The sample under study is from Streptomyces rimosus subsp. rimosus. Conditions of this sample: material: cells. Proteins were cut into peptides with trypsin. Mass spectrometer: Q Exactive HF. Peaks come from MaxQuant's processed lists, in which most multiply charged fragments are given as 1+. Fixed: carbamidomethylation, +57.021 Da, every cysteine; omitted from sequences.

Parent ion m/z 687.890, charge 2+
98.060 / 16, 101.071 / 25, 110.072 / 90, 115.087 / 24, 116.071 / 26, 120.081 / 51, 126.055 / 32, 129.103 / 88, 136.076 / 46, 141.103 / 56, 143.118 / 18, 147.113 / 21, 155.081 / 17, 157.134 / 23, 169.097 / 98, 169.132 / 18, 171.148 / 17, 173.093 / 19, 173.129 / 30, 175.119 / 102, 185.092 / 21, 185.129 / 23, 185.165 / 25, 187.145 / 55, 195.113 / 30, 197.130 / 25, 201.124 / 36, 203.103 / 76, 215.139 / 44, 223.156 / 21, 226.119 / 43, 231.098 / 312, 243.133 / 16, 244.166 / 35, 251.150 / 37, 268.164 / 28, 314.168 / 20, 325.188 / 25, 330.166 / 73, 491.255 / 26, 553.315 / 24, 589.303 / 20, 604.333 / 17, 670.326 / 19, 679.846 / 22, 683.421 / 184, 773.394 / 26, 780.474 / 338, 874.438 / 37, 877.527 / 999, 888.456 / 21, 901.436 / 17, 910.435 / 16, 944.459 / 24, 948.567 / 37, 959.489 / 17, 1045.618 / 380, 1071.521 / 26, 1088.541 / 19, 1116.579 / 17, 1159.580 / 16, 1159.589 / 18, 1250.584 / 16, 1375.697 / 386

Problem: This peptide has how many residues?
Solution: Its length is 14 residues.

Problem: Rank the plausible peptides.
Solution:
1. TEVPAPPPGAVALR [99%]

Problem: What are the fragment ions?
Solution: y1+ (175.12) | y7+ (683.42) | y8+ (780.47) | y9+ (877.53) | y10+ (948.57) | y11+ (1045.62) | b2+ (231.10) | b3+ (330.17) | a2+ (203.10) | int. PA-CO (141.10) | int. PG (155.08) | int. AL-CO (157.13) | int. PA (169.10) | int. VP-CO (169.13) | int. AL (185.13) | int. PP (195.11) | int. VP (197.13) | int. PGA (226.12) | int. VPA (268.16) | int. PGAV (325.19)

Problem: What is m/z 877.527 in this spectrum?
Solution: The signal at m/z 877.527 corresponds to y9+, namely the last 9 residues (PPPGAVALR), charge 1+.

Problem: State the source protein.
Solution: 8-oxoguanine deaminase (SRIMR7_24830, A0ABY3Z5G1), residues 57 to 70.

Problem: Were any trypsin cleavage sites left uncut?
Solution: The peptide contains none.

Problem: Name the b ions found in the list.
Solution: b2 and b3.